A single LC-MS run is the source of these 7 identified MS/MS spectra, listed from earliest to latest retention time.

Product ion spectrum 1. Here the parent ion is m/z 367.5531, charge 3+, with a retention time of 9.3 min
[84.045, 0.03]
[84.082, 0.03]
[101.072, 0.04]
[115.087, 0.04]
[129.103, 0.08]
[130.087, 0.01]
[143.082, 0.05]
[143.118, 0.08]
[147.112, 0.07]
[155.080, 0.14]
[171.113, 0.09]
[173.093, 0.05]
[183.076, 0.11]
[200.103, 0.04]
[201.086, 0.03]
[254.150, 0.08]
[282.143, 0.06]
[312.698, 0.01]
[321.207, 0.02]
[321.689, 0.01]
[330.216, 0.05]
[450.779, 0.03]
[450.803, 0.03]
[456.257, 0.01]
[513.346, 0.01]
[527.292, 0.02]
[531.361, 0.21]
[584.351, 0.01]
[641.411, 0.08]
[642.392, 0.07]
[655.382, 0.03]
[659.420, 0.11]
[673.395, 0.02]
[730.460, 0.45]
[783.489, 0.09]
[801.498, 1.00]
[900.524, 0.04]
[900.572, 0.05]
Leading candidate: EAVAAQGKAKK
Conf.: 99%
Error: +2.3 ppm
Annotation:
[84.045, 0.03] (immonium E-H2O)
[84.082, 0.03] (immonium K-NH3)
[101.072, 0.04] (immonium Q)
[115.087, 0.04] (int AA-CO)
[129.103, 0.08] (y1-H2O)
[130.087, 0.01] (y1-NH3)
[143.082, 0.05] (int AA)
[143.118, 0.08] (int AV-CO)
[147.112, 0.07] (y1)
[155.080, 0.14] (unknown)
[171.113, 0.09] (int AV)
[173.093, 0.05] (a2)
[183.076, 0.11] (b2-H2O)
[200.103, 0.04] (int AQ)
[201.086, 0.03] (b2)
[254.150, 0.08] (unknown)
[282.143, 0.06] (b3-H2O)
[312.698, 0.01] (unknown)
[321.207, 0.02] (unknown)
[321.689, 0.01] (unknown)
[330.216, 0.05] (y6++)
[450.779, 0.03] (y9++)
[450.803, 0.03] (unknown)
[456.257, 0.01] (unknown)
[513.346, 0.01] (unknown)
[527.292, 0.02] (unknown)
[531.361, 0.21] (y5)
[584.351, 0.01] (unknown)
[641.411, 0.08] (unknown)
[642.392, 0.07] (y6-NH3)
[655.382, 0.03] (unknown)
[659.420, 0.11] (y6)
[673.395, 0.02] (unknown)
[730.460, 0.45] (y7)
[783.489, 0.09] (unknown)
[801.498, 1.00] (y8)
[900.524, 0.04] (unknown)
[900.572, 0.05] (y9)

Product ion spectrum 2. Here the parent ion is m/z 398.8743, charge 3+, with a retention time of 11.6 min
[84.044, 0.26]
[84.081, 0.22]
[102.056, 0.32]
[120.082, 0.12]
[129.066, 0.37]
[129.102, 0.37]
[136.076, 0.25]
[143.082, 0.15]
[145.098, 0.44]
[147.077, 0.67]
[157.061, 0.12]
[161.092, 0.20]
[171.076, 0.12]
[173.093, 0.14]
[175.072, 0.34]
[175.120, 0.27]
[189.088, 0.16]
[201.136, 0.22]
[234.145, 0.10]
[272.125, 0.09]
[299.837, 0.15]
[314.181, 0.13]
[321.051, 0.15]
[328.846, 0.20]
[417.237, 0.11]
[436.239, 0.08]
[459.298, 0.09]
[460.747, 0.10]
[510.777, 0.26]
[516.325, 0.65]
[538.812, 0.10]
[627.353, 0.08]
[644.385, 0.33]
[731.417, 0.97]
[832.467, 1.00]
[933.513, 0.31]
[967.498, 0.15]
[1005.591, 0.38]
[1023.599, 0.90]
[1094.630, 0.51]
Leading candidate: SSSTTSQGGVKR
Conf.: 99%
Error: +0.9 ppm | Protein match: Negative elongation factor E (NELFE, P18615)
Annotation:
[84.044, 0.26] (immonium Q-NH3)
[84.081, 0.22] (immonium K-NH3)
[102.056, 0.32] (unknown)
[120.082, 0.12] (unknown)
[129.066, 0.37] (unknown)
[129.102, 0.37] (unknown)
[136.076, 0.25] (unknown)
[143.082, 0.15] (unknown)
[145.098, 0.44] (unknown)
[147.077, 0.67] (a2)
[157.061, 0.12] (b2-H2O)
[161.092, 0.20] (int ST-CO)
[171.076, 0.12] (int ST-H2O)
[173.093, 0.14] (unknown)
[175.072, 0.34] (b2)
[175.120, 0.27] (y1)
[189.088, 0.16] (int ST)
[201.136, 0.22] (unknown)
[234.145, 0.10] (unknown)
[272.125, 0.09] (unknown)
[299.837, 0.15] (unknown)
[314.181, 0.13] (y6-NH3++)
[321.051, 0.15] (unknown)
[328.846, 0.20] (unknown)
[417.237, 0.11] (unknown)
[436.239, 0.08] (unknown)
[459.298, 0.09] (unknown)
[460.747, 0.10] (unknown)
[510.777, 0.26] (y10++)
[516.325, 0.65] (y5)
[538.812, 0.10] (unknown)
[627.353, 0.08] (y6-NH3)
[644.385, 0.33] (y6)
[731.417, 0.97] (y7)
[832.467, 1.00] (y8)
[933.513, 0.31] (y9)
[967.498, 0.15] (unknown)
[1005.591, 0.38] (unknown)
[1023.599, 0.90] (unknown)
[1094.630, 0.51] (unknown)

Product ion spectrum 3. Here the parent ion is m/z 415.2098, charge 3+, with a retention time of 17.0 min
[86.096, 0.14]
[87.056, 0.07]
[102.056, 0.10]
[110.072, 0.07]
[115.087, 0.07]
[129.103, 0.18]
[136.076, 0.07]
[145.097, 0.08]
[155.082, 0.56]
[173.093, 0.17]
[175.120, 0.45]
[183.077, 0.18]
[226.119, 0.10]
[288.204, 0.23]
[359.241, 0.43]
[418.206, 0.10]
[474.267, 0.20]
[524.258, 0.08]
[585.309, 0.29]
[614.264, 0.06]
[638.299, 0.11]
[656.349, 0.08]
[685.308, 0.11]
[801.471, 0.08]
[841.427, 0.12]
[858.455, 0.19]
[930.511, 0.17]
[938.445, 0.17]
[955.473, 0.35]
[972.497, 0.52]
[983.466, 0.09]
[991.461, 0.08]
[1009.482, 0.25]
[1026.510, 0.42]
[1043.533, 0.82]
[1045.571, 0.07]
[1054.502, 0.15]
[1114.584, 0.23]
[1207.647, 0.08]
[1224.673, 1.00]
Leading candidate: EAANRNNDALR
Conf.: 99%
Error: +0.9 ppm | Protein match: Vimentin (VIM, P08670)
Annotation:
[86.096, 0.14] (immonium L/I)
[87.056, 0.07] (immonium N)
[102.056, 0.10] (a1)
[110.072, 0.07] (unknown)
[115.087, 0.07] (unknown)
[129.103, 0.18] (unknown)
[136.076, 0.07] (unknown)
[145.097, 0.08] (unknown)
[155.082, 0.56] (unknown)
[173.093, 0.17] (a2)
[175.120, 0.45] (y1)
[183.077, 0.18] (b2-H2O)
[226.119, 0.10] (unknown)
[288.204, 0.23] (y2)
[359.241, 0.43] (y3)
[418.206, 0.10] (unknown)
[474.267, 0.20] (y4)
[524.258, 0.08] (b5-H2O)
[585.309, 0.29] (unknown)
[614.264, 0.06] (unknown)
[638.299, 0.11] (b6-H2O)
[656.349, 0.08] (unknown)
[685.308, 0.11] (unknown)
[801.471, 0.08] (unknown)
[841.427, 0.12] (y7-NH3)
[858.455, 0.19] (y7)
[930.511, 0.17] (unknown)
[938.445, 0.17] (unknown)
[955.473, 0.35] (y8-NH3)
[972.497, 0.52] (y8)
[983.466, 0.09] (unknown)
[991.461, 0.08] (unknown)
[1009.482, 0.25] (unknown)
[1026.510, 0.42] (y9-NH3)
[1043.533, 0.82] (y9)
[1045.571, 0.07] (unknown)
[1054.502, 0.15] (unknown)
[1114.584, 0.23] (y10)
[1207.647, 0.08] (unknown)
[1224.673, 1.00] (unknown)

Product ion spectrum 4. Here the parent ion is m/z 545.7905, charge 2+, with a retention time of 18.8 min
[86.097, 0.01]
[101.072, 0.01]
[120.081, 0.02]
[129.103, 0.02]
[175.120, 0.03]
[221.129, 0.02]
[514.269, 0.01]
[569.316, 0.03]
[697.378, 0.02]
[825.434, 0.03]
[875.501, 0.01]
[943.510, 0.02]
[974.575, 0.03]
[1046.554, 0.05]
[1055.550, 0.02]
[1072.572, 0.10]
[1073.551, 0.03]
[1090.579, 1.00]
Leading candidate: FTQQGPRTR
Conf.: 90%
Error: -1.4 ppm | Protein match: Tropomodulin-3 (TMOD3, Q9NYL9)
Annotation:
[86.097, 0.01] (unknown)
[101.072, 0.01] (immonium Q)
[120.081, 0.02] (immonium F)
[129.103, 0.02] (unknown)
[175.120, 0.03] (y1)
[221.129, 0.02] (a2)
[514.269, 0.01] (unknown)
[569.316, 0.03] (y5-NH3)
[697.378, 0.02] (y6-NH3)
[825.434, 0.03] (y7-NH3)
[875.501, 0.01] (unknown)
[943.510, 0.02] (y8)
[974.575, 0.03] (unknown)
[1046.554, 0.05] (unknown)
[1055.550, 0.02] (unknown)
[1072.572, 0.10] (unknown)
[1073.551, 0.03] (unknown)
[1090.579, 1.00] (p)

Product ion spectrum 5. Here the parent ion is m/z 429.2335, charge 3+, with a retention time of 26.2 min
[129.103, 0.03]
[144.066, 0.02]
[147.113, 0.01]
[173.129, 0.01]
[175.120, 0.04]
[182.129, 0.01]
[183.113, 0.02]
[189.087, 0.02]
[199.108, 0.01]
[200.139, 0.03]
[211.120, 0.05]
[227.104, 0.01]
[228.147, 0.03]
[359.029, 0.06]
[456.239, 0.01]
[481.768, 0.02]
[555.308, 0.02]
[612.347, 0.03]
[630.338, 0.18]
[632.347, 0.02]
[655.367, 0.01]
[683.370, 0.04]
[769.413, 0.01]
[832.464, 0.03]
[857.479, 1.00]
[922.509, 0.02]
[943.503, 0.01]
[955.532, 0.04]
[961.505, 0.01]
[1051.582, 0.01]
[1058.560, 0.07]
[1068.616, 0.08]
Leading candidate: QVPESISNQKR
Conf.: 90%
Error: +0.0 ppm | Protein match: Beta-1-syntrophin (SNTB1, Q13884)
Annotation:
[129.103, 0.03] (unknown)
[144.066, 0.02] (unknown)
[147.113, 0.01] (unknown)
[173.129, 0.01] (unknown)
[175.120, 0.04] (y1)
[182.129, 0.01] (unknown)
[183.113, 0.02] (unknown)
[189.087, 0.02] (unknown)
[199.108, 0.01] (unknown)
[200.139, 0.03] (a2)
[211.120, 0.05] (unknown)
[227.104, 0.01] (unknown)
[228.147, 0.03] (unknown)
[359.029, 0.06] (unknown)
[456.239, 0.01] (unknown)
[481.768, 0.02] (unknown)
[555.308, 0.02] (unknown)
[612.347, 0.03] (unknown)
[630.338, 0.18] (unknown)
[632.347, 0.02] (y5)
[655.367, 0.01] (unknown)
[683.370, 0.04] (unknown)
[769.413, 0.01] (unknown)
[832.464, 0.03] (y7)
[857.479, 1.00] (unknown)
[922.509, 0.02] (unknown)
[943.503, 0.01] (y8-H2O)
[955.532, 0.04] (unknown)
[961.505, 0.01] (y8)
[1051.582, 0.01] (unknown)
[1058.560, 0.07] (y9)
[1068.616, 0.08] (unknown)

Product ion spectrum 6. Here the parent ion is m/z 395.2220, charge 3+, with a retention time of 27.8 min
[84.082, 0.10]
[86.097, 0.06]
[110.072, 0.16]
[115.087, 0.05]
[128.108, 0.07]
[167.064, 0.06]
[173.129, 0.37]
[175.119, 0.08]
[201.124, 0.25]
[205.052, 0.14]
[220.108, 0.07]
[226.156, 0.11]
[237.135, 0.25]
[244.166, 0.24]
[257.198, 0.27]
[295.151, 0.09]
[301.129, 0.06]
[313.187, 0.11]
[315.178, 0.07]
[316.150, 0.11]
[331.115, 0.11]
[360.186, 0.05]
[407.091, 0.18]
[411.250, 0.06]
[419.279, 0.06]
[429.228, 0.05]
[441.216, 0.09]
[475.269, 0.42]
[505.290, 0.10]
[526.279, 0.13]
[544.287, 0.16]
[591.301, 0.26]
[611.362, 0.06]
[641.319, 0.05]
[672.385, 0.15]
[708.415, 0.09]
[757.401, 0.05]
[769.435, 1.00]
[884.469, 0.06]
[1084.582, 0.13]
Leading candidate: VTVDPKYHPK
Conf.: 99%
Error: +3.8 ppm | Protein match: Vigilin (HDLBP, Q00341)
Annotation:
[84.082, 0.10] (immonium K-NH3)
[86.097, 0.06] (unknown)
[110.072, 0.16] (immonium H)
[115.087, 0.05] (unknown)
[128.108, 0.07] (unknown)
[167.064, 0.06] (unknown)
[173.129, 0.37] (a2)
[175.119, 0.08] (unknown)
[201.124, 0.25] (b2)
[205.052, 0.14] (unknown)
[220.108, 0.07] (unknown)
[226.156, 0.11] (y2-H2O)
[237.135, 0.25] (unknown)
[244.166, 0.24] (y2)
[257.198, 0.27] (unknown)
[295.151, 0.09] (unknown)
[301.129, 0.06] (int YH)
[313.187, 0.11] (unknown)
[315.178, 0.07] (unknown)
[316.150, 0.11] (int TVD)
[331.115, 0.11] (unknown)
[360.186, 0.05] (unknown)
[407.091, 0.18] (unknown)
[411.250, 0.06] (unknown)
[419.279, 0.06] (unknown)
[429.228, 0.05] (int KYH)
[441.216, 0.09] (unknown)
[475.269, 0.42] (unknown)
[505.290, 0.10] (unknown)
[526.279, 0.13] (y4-H2O)
[544.287, 0.16] (y4)
[591.301, 0.26] (unknown)
[611.362, 0.06] (unknown)
[641.319, 0.05] (unknown)
[672.385, 0.15] (y5)
[708.415, 0.09] (unknown)
[757.401, 0.05] (unknown)
[769.435, 1.00] (y6)
[884.469, 0.06] (y7)
[1084.582, 0.13] (y9)

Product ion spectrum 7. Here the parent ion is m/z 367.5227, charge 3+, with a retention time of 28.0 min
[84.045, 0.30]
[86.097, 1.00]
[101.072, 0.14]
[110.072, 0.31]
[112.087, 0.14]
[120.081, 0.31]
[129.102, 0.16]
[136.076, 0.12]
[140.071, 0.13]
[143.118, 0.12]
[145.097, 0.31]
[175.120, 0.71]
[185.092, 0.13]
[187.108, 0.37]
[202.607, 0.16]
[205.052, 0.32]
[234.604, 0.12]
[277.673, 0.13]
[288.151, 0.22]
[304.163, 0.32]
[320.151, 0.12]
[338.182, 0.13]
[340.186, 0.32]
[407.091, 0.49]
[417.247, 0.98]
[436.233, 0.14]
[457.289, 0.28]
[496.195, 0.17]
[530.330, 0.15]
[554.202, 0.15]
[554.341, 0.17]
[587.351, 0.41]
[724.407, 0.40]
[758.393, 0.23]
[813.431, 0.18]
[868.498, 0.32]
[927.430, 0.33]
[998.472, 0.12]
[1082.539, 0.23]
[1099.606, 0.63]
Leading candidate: QTM(+15.99)HGILER
Conf.: 99%
Error: +1.7 ppm | Protein match: Fructose-2,6-bisphosphatase TIGAR (TIGAR, Q9NQ88)
Annotation:
[84.045, 0.30] (immonium E-H2O)
[86.097, 1.00] (immonium L/I)
[101.072, 0.14] (a1)
[110.072, 0.31] (immonium H)
[112.087, 0.14] (immonium R-NH3)
[120.081, 0.31] (unknown)
[129.102, 0.16] (unknown)
[136.076, 0.12] (unknown)
[140.071, 0.13] (unknown)
[143.118, 0.12] (unknown)
[145.097, 0.31] (unknown)
[175.120, 0.71] (y1)
[185.092, 0.13] (unknown)
[187.108, 0.37] (unknown)
[202.607, 0.16] (unknown)
[205.052, 0.32] (unknown)
[234.604, 0.12] (unknown)
[277.673, 0.13] (unknown)
[288.151, 0.22] (unknown)
[304.163, 0.32] (y2)
[320.151, 0.12] (unknown)
[338.182, 0.13] (unknown)
[340.186, 0.32] (unknown)
[407.091, 0.49] (unknown)
[417.247, 0.98] (y3)
[436.233, 0.14] (y7++)
[457.289, 0.28] (unknown)
[496.195, 0.17] (b4-H2O)
[530.330, 0.15] (y4)
[554.202, 0.15] (b5-NH3)
[554.341, 0.17] (unknown)
[587.351, 0.41] (y5)
[724.407, 0.40] (y6)
[758.393, 0.23] (unknown)
[813.431, 0.18] (unknown)
[868.498, 0.32] (unknown)
[927.430, 0.33] (unknown)
[998.472, 0.12] (unknown)
[1082.539, 0.23] (unknown)
[1099.606, 0.63] (unknown)

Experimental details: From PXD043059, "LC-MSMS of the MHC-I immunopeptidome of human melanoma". The sample comes from Homo sapiens. The analysis was done without digesting the sample with a protease. Run on orbitrap.